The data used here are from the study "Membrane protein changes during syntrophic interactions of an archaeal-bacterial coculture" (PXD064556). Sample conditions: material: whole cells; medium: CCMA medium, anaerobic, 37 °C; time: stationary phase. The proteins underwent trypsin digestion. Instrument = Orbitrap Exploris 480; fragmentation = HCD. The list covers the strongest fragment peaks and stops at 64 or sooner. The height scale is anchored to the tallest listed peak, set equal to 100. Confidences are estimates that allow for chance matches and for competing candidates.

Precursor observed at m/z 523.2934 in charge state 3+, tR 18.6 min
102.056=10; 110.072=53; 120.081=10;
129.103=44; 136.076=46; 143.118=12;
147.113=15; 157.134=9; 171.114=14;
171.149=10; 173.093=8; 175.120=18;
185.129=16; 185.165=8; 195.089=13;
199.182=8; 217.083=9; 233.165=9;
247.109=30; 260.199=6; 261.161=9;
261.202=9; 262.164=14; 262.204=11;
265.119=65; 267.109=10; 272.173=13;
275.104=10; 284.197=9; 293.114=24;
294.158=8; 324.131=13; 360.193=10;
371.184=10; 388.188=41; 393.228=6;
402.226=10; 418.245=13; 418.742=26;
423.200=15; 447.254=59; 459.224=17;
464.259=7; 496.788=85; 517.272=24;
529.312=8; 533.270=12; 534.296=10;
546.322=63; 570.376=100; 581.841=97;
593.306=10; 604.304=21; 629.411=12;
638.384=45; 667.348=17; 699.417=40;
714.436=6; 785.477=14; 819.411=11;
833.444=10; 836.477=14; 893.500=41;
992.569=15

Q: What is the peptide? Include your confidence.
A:
  EYLAVVGHEPGKLR: 0.99

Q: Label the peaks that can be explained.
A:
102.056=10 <a1>; 110.072=53 <imm(H)>; 120.081=10 <?>;
129.103=44 <?>; 136.076=46 <imm(Y)>; 143.118=12 <int. AV-CO>;
147.113=15 <?>; 157.134=9 <int. LA-CO>; 171.114=14 <int. AV>;
171.149=10 <?>; 173.093=8 <?>; 175.120=18 <y1>;
185.129=16 <int. LA>; 185.165=8 <?>; 195.089=13 <int. GH>;
199.182=8 <?>; 217.083=9 <?>; 233.165=9 <?>;
247.109=30 <?>; 260.199=6 <?>; 261.161=9 <?>;
261.202=9 <?>; 262.164=14 <?>; 262.204=11 <?>;
265.119=65 <a2>; 267.109=10 <int. HE>; 272.173=13 <?>;
275.104=10 <b2-H2O>; 284.197=9 <int. LAV>; 293.114=24 <b2>;
294.158=8 <int. VGH>; 324.131=13 <int. GHE>; 360.193=10 <?>;
371.184=10 <?>; 388.188=41 <b3-H2O>; 393.228=6 <int. VVGH>;
402.226=10 <?>; 418.245=13 <?>; 418.742=26 <y7^2>;
423.200=15 <int. VGHE>; 447.254=59 <y8^2>; 459.224=17 <b4-H2O>;
464.259=7 <?>; 496.788=85 <y9^2>; 517.272=24 <?>;
529.312=8 <?>; 533.270=12 <?>; 534.296=10 <?>;
546.322=63 <y10^2>; 570.376=100 <y5>; 581.841=97 <y11^2>;
593.306=10 <?>; 604.304=21 <?>; 629.411=12 <?>;
638.384=45 <y12^2>; 667.348=17 <?>; 699.417=40 <y6>;
714.436=6 <?>; 785.477=14 <?>; 819.411=11 <?>;
833.444=10 <?>; 836.477=14 <y7>; 893.500=41 <y8>;
992.569=15 <y9>

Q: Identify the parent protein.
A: Uncharacterized protein (DVU_0590, Q72EI8, Nitratidesulfovibrio vulgaris), residues 43 to 56.

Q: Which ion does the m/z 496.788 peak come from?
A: The peak at m/z 496.788 belongs to y9^2, i.e. the last 9 residues (VGHEPGKLR), charge 2+.

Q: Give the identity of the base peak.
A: m/z 570.376 is assigned as y5, that is, the last 5 residues (PGKLR), charge 1+.